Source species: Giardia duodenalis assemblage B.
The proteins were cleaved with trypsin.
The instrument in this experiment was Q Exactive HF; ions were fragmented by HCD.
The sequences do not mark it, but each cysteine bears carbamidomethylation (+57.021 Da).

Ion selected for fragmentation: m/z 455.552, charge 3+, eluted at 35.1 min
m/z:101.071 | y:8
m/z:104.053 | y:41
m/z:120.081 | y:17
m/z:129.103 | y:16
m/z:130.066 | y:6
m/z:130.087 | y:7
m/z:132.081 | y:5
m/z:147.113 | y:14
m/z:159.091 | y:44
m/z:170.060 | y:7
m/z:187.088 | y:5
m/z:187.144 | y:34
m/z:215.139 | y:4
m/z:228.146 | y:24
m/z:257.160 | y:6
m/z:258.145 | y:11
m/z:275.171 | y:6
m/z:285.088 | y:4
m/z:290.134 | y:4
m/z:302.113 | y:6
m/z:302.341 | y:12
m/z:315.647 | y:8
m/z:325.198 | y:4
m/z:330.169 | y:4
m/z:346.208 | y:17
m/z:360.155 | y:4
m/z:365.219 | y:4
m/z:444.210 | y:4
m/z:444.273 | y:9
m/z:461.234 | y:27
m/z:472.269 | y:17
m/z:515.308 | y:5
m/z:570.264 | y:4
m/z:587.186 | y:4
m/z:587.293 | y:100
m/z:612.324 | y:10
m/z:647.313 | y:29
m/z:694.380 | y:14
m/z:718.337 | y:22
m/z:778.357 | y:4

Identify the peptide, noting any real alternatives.
RAPFDMWDAQK (0.99)

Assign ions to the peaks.
imm(Q): 101.07
imm(M): 104.05
imm(F): 120.08
y1-18: 129.10
y1-17: 130.09
y1: 147.11
imm(W): 159.09
b2: 228.15
y2-18: 257.16
y2-17: 258.15
y2: 275.17
int(WD): 302.11
y5-17^2: 315.65
b3: 325.20
y3: 346.21
int(PFD): 360.16
y4-17: 444.21
a4: 444.27
y4: 461.23
b4: 472.27
b5-17: 570.26
b5: 587.29
y5: 647.31
b6: 718.34
y6: 778.36

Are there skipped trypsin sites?
1 altogether: after R1.

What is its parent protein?
Heat shock protein HSP 90-alpha (QR46_4218, A0A132NNY9), residues 325 to 335.